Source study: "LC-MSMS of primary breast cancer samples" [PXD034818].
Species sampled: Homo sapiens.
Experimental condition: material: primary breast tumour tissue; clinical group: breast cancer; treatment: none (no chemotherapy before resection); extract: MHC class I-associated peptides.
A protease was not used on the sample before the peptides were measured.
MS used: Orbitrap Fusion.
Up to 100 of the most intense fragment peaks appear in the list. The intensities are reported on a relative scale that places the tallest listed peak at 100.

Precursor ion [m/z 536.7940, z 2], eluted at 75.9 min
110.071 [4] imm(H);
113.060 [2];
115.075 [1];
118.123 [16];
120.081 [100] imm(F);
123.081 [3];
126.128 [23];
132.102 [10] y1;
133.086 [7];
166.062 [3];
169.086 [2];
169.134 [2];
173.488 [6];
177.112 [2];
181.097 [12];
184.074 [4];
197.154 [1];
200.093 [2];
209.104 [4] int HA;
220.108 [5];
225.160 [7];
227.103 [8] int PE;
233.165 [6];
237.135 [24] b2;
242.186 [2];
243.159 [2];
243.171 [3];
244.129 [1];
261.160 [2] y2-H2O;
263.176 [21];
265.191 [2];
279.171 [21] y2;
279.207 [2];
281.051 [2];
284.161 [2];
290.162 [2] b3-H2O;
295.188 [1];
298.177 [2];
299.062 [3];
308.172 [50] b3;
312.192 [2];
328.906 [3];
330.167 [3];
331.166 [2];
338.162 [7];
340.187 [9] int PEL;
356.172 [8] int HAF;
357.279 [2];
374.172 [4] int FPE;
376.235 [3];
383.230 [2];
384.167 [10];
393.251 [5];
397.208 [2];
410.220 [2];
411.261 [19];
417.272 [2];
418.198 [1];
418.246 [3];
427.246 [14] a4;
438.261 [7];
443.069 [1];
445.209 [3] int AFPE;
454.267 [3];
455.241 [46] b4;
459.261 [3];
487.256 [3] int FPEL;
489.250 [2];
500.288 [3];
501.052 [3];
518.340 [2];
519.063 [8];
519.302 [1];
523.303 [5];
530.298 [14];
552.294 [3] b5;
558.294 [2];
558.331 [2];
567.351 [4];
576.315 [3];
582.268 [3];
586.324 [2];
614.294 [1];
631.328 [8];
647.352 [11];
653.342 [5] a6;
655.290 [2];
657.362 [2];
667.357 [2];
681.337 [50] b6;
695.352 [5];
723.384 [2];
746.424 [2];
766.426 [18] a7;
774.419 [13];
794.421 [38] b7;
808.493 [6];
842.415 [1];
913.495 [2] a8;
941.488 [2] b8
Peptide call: VHAFPELFL - confident
Modified residues: none
Formula: C54H77N11O12
Mass error: -1.7 ppm
Share of listed intensity explained: 56%
Bonds covered: 7 of 8
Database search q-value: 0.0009
Protein match: Ataxin-10 (ATXN10, Q9UBB4)
Residues: 155-163
Species: Homo sapiens